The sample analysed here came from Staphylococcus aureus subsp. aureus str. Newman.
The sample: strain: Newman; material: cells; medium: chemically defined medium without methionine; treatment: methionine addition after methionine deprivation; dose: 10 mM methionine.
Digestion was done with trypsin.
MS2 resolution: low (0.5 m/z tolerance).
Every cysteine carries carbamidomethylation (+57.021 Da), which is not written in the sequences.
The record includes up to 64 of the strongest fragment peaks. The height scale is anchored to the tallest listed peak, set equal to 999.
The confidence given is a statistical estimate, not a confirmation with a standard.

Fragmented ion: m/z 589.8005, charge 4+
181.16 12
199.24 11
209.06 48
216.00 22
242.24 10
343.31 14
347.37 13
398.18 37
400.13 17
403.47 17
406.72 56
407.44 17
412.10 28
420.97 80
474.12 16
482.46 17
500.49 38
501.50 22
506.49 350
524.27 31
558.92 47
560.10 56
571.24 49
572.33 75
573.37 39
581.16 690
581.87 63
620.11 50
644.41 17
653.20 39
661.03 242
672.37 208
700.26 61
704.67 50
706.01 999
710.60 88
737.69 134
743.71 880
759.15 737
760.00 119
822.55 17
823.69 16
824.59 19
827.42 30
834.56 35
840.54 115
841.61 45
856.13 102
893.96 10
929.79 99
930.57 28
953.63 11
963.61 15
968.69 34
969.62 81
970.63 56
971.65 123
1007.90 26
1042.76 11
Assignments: y12++ at 661.03 | y13++ at 710.60 | y14++ at 759.15 | y14+++ at 506.49 | y15++ at 827.42 | y16++ at 856.13 | y17++ at 929.79 | y19+++ at 672.37 | y20+++ at 706.01 | y21+++ at 743.71 | b8 at 840.54 | b8++ at 420.97 | b8 iso1 at 841.61
Peptide: KLTGVFGHPVSDRENSMTAGPR, probability 0.99
Chemical formula: C100H162N32O32S; Calculated mass: 2355.1754 Da; Error: -1.0 ppm; Bond coverage: 9 of 21; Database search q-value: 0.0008; Stretches of unproven order: G4-V5, S11-R22